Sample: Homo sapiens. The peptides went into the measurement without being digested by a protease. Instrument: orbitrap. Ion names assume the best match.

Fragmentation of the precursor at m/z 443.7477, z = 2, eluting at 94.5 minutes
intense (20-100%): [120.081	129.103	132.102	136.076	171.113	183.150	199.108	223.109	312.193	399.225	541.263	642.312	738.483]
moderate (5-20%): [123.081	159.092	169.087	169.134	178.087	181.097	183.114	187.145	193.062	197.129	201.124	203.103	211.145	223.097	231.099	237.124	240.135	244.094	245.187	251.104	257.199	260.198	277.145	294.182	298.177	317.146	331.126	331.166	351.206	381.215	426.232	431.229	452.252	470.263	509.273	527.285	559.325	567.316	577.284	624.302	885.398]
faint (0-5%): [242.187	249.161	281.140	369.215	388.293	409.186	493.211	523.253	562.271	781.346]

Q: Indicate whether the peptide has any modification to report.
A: No, none.

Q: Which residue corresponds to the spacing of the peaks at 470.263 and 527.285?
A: The peaks are 57.022 apart, matching glycine (G) with residue mass 57.021.

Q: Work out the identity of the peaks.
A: 132.102 [y1], 245.187 [y2], 199.108 [b2], 312.193 [b3], 399.225 [b4], 470.263 [b5], 527.285 [b6], 642.312 [b7], 181.097 [b2-H2O], 294.182 [b3-H2O], 381.215 [b4-H2O], 452.252 [b5-H2O], 509.273 [b6-H2O], 624.302 [b7-H2O], 171.113 [a2], 244.094 [AGD internal], 298.177 [PIS internal], 331.126 [SAGD internal], 369.215 [PISA internal], 541.263 [PISAGD internal]

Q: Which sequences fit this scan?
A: TPISAGDLL (99%)

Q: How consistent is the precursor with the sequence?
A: The expected m/z is 443.7477, making the error +0.1 ppm.

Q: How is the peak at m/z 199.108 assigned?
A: m/z 199.108 is assigned as b2, that is, the first 2 residues (TP), charge 1+.